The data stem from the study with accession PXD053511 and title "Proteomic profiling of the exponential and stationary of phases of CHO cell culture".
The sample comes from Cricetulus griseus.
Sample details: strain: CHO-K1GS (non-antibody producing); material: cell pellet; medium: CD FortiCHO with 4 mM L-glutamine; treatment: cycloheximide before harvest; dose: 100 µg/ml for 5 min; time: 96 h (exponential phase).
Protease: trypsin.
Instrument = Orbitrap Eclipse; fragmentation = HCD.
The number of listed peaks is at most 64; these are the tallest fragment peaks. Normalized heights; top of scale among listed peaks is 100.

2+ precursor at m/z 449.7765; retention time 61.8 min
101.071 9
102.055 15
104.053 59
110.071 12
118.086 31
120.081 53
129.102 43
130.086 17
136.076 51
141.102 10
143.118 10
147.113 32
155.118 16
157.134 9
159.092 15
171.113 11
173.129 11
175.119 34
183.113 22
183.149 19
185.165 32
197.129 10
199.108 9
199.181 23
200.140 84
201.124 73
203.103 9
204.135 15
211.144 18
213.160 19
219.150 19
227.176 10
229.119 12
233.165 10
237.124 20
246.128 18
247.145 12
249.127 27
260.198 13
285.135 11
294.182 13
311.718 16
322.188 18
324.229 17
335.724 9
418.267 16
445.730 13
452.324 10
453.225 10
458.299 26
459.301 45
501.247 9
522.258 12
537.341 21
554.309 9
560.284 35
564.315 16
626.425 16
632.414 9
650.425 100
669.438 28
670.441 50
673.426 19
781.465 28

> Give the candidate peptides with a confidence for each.
TPKPLLMV (fairly high)

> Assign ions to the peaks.
650.425 b6+ | 104.053 immonium M | 118.086 y1+ | 781.465 b7+ | 249.127 y2+ | 537.341 b5+ | 324.229 internal PLL | 171.113 a2+ | 452.324 internal KPLL | 632.414 b6-H2O+ | 199.108 b2+

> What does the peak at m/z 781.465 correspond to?
The peak at m/z 781.465 is b7+: the first 7 residues (TPKPLLM), charge 1+.

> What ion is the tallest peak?
m/z: 650.425 | Ion: b6+ | Description: the first 6 residues (TPKPLL), charge 1+